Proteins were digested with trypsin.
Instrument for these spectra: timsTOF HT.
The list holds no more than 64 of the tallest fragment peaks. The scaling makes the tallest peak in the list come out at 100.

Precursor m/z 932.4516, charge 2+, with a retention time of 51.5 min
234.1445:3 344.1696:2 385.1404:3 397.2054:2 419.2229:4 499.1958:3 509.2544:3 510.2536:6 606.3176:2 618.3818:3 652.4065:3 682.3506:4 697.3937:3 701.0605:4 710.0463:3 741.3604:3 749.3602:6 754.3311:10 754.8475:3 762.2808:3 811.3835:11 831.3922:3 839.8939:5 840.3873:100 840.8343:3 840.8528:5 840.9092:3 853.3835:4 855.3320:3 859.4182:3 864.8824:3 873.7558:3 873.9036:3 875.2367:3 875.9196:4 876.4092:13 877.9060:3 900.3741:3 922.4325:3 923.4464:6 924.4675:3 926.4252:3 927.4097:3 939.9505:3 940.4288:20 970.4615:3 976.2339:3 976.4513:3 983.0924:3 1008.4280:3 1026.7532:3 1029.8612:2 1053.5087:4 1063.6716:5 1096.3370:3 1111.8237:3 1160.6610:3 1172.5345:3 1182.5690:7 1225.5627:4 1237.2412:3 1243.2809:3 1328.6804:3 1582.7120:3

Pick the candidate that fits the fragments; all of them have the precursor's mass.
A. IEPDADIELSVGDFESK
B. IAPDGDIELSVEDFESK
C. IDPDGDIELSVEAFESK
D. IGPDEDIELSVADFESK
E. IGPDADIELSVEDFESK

B

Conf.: high, 99%
Annotated peaks:
y2 234.1445
y4 510.2536
y6 754.3311
y7 853.3835
y8 940.4288
y9 1053.5087
y10 1182.5690
y14 1582.7120
y15^2 840.3873
y16^2 875.9196
b4 397.2054
b7 682.3506
b8 811.3835
b9 924.4675
y8-18 922.4325
y15-18^2 831.3922
precursor-18^2 923.4464